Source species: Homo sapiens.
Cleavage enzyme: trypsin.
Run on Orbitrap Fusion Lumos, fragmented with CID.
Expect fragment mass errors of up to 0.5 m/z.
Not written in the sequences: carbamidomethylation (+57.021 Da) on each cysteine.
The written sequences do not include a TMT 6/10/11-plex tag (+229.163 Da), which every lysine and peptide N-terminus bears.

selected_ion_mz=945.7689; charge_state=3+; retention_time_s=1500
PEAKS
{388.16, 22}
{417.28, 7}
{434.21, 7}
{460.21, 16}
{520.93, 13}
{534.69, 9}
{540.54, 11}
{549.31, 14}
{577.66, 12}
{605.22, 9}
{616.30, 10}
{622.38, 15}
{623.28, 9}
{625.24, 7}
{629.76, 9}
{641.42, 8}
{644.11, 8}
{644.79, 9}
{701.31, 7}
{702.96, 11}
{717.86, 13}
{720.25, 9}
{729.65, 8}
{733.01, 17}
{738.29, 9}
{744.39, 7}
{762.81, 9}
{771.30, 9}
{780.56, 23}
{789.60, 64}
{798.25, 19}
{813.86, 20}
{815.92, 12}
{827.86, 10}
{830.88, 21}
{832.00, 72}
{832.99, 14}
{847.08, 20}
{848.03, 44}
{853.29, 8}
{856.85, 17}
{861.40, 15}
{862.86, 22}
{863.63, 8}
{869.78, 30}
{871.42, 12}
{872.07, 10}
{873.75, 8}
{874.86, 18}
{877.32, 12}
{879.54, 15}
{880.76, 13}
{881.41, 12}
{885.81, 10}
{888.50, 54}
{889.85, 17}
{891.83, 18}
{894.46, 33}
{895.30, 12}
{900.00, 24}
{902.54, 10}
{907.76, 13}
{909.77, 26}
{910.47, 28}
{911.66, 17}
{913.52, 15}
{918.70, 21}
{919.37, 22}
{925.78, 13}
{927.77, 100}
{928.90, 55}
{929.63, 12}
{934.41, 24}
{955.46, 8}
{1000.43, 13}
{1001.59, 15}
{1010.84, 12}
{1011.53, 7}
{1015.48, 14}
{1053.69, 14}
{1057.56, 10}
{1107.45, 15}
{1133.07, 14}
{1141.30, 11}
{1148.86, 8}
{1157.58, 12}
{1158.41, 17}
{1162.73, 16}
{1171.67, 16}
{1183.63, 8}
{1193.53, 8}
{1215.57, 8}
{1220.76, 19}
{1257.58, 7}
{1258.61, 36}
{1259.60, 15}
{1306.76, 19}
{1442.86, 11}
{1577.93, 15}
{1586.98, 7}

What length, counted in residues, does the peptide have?
29 residues long.

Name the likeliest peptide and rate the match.
* ASPSENNAGGGSPSSGSGGNPTNTSGTTR (prob. 99%)

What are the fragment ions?
b2+ at 388.16, y4-NH3+ at 417.28, y4+ at 434.21, y6+ at 622.38, y13++ at 625.24, b5+ at 701.31, y17++ at 789.60, y19++ at 861.40, y20++ at 889.85, b19++ at 894.46, y21++ at 918.70, b7+ at 929.63, y9+ at 934.41, b8+ at 1000.43, y23++ at 1010.84, b9+ at 1057.56, b23++ at 1107.45, b24-H2O++ at 1148.86, y12+ at 1162.73, b11+ at 1171.67, b12+ at 1258.61, b12+ M+1 at 1259.60, y14+ at 1306.76

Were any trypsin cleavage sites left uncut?
None present.

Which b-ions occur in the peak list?
b2, b5, b7, b8, b9, b11, b12, b19 and b23.

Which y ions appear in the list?
y4, y6, y9, y12, y13, y14, y17, y19, y20, y21 and y23.